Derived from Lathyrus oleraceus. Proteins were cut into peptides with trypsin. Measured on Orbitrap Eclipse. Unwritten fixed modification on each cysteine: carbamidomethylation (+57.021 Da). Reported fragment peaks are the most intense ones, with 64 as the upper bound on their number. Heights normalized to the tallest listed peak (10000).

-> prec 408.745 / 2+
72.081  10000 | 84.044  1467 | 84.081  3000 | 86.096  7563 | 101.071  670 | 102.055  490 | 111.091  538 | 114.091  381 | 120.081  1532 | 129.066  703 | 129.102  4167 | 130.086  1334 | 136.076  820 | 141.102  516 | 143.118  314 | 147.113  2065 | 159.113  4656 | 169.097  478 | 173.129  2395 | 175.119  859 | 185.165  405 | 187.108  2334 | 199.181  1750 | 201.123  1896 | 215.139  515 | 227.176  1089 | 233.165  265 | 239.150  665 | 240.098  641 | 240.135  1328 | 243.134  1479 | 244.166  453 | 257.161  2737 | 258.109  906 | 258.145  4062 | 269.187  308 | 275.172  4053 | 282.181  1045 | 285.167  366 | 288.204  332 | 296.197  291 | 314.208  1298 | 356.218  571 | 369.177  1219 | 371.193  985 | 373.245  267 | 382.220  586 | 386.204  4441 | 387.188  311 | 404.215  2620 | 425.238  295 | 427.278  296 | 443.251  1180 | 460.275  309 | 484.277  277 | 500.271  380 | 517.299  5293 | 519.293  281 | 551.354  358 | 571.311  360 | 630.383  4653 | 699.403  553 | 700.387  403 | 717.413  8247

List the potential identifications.
* VSLLEQK, 99%

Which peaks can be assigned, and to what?
72.08,imm. V
84.04,imm. E-H2O
84.08,imm. K-NH3
86.10,imm. L/I
101.07,imm. Q
102.06,imm. E
129.10,y1-H2O
130.09,y1-NH3
147.11,y1
159.11,a2
169.10,b2-H2O
173.13,internal-SL-CO
187.11,b2
199.18,internal-LL-CO
201.12,internal-SL
215.14,internal-LE-CO
227.18,internal-LL
240.10,internal-EQ-H2O
243.13,internal-LE
257.16,y2-H2O
258.11,internal-EQ
258.15,y2-NH3
275.17,y2
282.18,b3-H2O
296.20,internal-SLL-H2O
314.21,internal-SLL
356.22,internal-LLE
371.19,internal-LEQ
386.20,y3-H2O
387.19,y3-NH3
404.22,y3
443.25,internal-SLLE
484.28,internal-LLEQ
500.27,y4-NH3
517.30,y4
630.38,y5
699.40,y6-H2O
700.39,y6-NH3
717.41,y6

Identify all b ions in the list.
b2.

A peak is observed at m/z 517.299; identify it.
m/z 517.299 is y4: the last 4 residues (LEQK), charge 1+.

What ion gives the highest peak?
m/z 72.081 = imm. V; the immonium ion of valine.